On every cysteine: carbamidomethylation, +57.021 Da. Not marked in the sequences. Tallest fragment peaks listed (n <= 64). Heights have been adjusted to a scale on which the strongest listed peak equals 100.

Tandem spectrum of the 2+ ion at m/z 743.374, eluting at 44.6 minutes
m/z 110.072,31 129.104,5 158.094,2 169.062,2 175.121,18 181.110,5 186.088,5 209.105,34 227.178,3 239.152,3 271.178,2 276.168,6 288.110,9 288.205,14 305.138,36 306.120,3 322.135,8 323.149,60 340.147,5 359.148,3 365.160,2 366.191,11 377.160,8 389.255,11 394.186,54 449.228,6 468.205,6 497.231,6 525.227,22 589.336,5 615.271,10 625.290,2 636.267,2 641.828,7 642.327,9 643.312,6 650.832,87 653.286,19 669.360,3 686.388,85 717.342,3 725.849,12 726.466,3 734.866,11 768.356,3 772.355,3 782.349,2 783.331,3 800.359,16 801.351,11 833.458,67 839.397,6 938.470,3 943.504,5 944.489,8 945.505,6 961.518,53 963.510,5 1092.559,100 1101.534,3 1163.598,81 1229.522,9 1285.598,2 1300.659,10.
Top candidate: GQHAMQFPAELTR
Certainty: 0.99
Modifications: none
Calculated mass: 1484.7194 Da
Share of listed intensity explained: 87%
Bonds covered: 10 of 12
From protein: Adhesion G-protein coupled receptor G5 (ADGRG5, Q8IZF4)
Location: 107-119
Taxon: Homo sapiens
Explained peaks: imm H (110.072) | a2 (158.094) | b2-NH3 (169.062) | y1 (175.121) | int(HA-CO) (181.110) | b2 (186.088) | int(HA) (209.105) | y2 (276.168) | b3-H2O (305.138) | b3-NH3 (306.120) | b3 (323.149) | int(HAM) (340.147) | a4 (366.191) | b4-NH3 (377.160) | y3 (389.255) | b4 (394.186) | int(QHAM) (468.205) | a5 (497.231) | b5 (525.227) | y5 (589.336) | a6 (625.290) | b6-NH3 (636.267) | y11-H2O 2+ (641.828) | y11-H2O 2+ M+1 (642.327) | y11 2+ (650.832) | b6 (653.286) | y6-NH3 (669.360) | y6 (686.388) | precursor-NH3 2+ (734.866) | b7-H2O (782.349) | b7-NH3 (783.331) | b7 (800.359) | y7 (833.458) | y8-H2O (943.504) | y8-NH3 (944.489) | y8 (961.518) | y9 (1092.559) | y10 (1163.598) | y11 (1300.659)

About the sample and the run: The sample comes from Homo sapiens. Enzyme used for proteolysis: trypsin. Spectra were acquired by HCD fragmentation.